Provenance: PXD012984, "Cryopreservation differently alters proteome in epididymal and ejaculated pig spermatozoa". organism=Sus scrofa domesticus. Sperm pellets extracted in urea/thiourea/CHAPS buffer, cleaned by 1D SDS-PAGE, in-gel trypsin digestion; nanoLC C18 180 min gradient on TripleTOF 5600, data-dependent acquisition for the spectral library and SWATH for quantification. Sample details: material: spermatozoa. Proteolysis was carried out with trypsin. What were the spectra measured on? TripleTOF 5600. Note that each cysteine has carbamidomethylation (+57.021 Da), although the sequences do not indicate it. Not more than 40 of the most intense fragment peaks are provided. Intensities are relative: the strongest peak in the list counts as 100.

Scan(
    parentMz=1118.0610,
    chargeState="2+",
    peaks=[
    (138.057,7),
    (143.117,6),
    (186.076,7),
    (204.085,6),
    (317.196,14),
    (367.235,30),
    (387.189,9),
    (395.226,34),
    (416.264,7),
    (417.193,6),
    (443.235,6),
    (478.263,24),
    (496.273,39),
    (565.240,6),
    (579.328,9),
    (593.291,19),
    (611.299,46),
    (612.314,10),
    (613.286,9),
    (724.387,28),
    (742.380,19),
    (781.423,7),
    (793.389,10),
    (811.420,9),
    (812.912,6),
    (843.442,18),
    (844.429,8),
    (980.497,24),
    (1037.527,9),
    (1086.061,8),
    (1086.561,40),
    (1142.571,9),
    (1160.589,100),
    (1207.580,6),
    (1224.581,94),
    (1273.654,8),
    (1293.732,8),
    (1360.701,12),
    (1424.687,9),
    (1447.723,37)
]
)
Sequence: [Gln->pyro-Glu]-QLGLTDLSSLPM[Oxidation]HTYYVAAR
Reliability: confident, 99%
Mods: cyclisation to pyroglutamate on the N-terminus and oxidation on M12
Monoisotopic mass: 2234.1042 Da
Precursor error: +1.5 ppm
Intensity explained: 79%
Bond coverage: 12 of 19
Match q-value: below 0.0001
Peak identities:
317.196,y3
367.235,a4
387.189,int(GLTD)
395.226,b4
416.264,y4
478.263,b5-H2O
496.273,b5
565.240,int(HTYY)
579.328,y5
593.291,b6-H2O
611.299,b6
724.387,b7
742.380,y6
811.420,b8
812.912,y14++
843.442,y7
980.497,y8
1086.061,precursor-CH4SO++
1160.589,y10-CH4SO
1207.580,y10-NH3
1224.581,y10
1360.701,y12-CH4SO
1424.687,y12
1447.723,y13-CH4SO